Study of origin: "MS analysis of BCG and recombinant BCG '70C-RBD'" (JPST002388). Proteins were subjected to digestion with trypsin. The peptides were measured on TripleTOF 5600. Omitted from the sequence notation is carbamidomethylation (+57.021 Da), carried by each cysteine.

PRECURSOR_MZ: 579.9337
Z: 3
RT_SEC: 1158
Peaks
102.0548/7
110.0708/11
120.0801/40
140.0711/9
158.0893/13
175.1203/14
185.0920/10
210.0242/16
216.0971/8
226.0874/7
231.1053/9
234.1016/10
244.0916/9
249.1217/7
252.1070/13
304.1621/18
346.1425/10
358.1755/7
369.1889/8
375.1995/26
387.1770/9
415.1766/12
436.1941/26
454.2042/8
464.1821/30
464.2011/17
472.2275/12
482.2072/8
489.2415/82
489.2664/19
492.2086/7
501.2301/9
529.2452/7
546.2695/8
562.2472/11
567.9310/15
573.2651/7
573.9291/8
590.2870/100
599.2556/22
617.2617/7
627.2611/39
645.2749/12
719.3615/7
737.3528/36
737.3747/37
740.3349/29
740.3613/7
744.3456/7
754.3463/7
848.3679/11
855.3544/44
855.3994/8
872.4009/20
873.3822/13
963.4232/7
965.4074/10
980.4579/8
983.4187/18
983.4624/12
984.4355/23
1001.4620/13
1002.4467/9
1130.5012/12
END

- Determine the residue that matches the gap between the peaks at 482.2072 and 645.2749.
  It works out to 163.0677, which fits tyrosine (Y) (residue mass 163.0633).

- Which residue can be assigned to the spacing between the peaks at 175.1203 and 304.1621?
  That is a gap of 129.0418, so it matches glutamate (E) (residue mass 129.0426).

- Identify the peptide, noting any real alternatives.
  ETGGHYLDQFTNAER
Chance of being right: 0.99
Runners-up: none found

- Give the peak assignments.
  590.29 → y(5)
489.24 → y(4)
855.35 → b(8)-H2O
120.08 → imm F
627.26 → b(6)-H2O
737.35 → y(6)
464.18 → b(5)-H2O
740.33 → b(7)-H2O
375.20 → y(3)
983.42 → b(9)-H2O
304.16 → y(2)
175.12 → y(1)
158.09 → y(1)-NH3
873.38 → b(8)
1130.50 → b(10)-H2O
415.18 → int GGHY
645.27 → b(6)
110.07 → imm H
244.09 → int DQ
454.20 → a(5)
216.10 → int TN
369.19 → y(6) 2+
482.21 → b(5)
573.93 → p-H2O 3+
980.46 → y(8)
358.18 → y(3)-NH3
963.42 → y(8)-NH3
529.25 → int HYLD
573.27 → y(5)-NH3
102.05 → a(1)
492.21 → b(9)-H2O 2+
754.35 → y(13) 2+

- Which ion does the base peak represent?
  m/z 590.2870 represents y(5), namely the last 5 residues (TNAER), charge 1+.

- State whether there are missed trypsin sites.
  None present.

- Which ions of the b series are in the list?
  b5, b6 and b8.